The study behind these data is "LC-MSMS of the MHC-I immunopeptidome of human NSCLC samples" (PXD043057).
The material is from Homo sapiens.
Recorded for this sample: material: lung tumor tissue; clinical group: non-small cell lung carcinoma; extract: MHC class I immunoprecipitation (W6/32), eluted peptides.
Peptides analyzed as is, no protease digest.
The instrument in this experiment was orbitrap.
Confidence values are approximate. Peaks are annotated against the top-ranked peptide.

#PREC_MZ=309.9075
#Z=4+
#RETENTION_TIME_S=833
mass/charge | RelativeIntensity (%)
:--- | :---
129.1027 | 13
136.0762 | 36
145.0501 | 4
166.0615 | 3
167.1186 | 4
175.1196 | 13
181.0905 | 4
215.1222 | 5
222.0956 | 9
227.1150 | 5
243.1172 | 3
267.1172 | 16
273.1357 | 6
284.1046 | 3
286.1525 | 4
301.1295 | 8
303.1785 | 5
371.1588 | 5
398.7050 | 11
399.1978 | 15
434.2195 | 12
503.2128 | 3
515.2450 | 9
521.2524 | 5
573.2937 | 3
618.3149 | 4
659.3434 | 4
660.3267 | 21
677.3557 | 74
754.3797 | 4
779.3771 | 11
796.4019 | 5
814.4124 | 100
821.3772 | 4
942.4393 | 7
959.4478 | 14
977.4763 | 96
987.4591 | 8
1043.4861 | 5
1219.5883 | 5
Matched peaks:
175.1196  y1
303.1785  y2
434.2195  y3
677.3557  y5
814.4124  y6
977.4763  y7
286.1525  y2-NH3
573.2937  y4-NH3
659.3434  y5-H2O
660.3267  y5-NH3
796.4019  y6-H2O
398.7050  y6-H2O++
399.1978  y6-NH3++
243.1172  b2-NH3
273.1357  internal YH-CO
301.1295  internal YH
136.0762  imm. Y
Leading candidate: KMYHSRMQR
Match probability: 0.99
Could also be: none found
Mods: none | Error: -0.5 ppm | Backbone bonds with an ion: 6 of 8 | Protein: Immediate early response gene 2 protein (IER2, Q9BTL4) | Protein positions: 17-25 | Measured neutral mass: 1235.601 Da | Order not fixed by the main ion series: K1-M2, S5-R6